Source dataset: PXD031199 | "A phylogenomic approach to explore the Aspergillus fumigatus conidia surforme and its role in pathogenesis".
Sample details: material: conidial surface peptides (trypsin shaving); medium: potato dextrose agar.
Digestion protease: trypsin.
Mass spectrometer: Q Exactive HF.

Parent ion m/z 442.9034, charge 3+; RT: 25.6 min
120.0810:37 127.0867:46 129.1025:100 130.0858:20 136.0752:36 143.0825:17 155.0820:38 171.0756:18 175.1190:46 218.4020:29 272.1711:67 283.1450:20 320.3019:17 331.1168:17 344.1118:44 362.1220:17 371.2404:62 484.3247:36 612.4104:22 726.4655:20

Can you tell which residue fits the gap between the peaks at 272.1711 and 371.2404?
Peak-to-peak difference 99.0693; matches valine (V), residue mass 99.0684.

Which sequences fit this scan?
GPSTEENKIVPR 99%

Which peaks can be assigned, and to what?
y(2) = 272.17, y(3) = 371.24, a(2) = 127.09, y(1) = 175.12, b(2) = 155.08, y(4) = 484.32, y(5) = 612.41, y(6) = 726.47

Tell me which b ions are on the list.
b2.